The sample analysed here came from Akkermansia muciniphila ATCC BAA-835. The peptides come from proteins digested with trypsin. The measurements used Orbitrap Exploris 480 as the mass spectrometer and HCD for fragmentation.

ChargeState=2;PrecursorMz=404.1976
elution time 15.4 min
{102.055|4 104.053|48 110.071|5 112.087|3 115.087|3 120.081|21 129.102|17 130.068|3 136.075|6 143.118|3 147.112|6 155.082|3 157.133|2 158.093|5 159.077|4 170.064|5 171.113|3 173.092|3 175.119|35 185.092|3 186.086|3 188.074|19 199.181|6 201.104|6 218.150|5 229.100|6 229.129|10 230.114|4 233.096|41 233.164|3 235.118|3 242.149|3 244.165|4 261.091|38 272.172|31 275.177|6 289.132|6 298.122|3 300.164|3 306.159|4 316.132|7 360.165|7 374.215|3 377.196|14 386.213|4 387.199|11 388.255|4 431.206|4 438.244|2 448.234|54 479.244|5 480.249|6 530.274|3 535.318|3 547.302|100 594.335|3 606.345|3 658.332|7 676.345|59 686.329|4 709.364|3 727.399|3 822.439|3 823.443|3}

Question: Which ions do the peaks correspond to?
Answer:
102.055  imm. E
104.053  imm. M
112.087  imm. R-NH3
143.118  int(VA-CO)
158.093  y1-NH3
171.113  int(VA)
175.119  y1
233.096  a2
242.149  int(VAA)
261.091  b2
289.132  y2-NH3
306.159  y2
377.196  y3
431.206  y4-NH3
448.234  y4
530.274  y5-NH3
547.302  y5
658.332  y6-H2O
676.345  y6

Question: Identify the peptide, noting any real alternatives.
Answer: {"MEVAAMR": "firm, 99%"}

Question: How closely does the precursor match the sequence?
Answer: Theoretical m/z = 404.1962, thus error = +3.4 ppm.

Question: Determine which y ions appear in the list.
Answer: y1, y2, y3, y4, y5 and y6.

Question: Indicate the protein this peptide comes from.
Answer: Peptidase U32 (Amuc_1288, B2URM8), residues 373 to 379.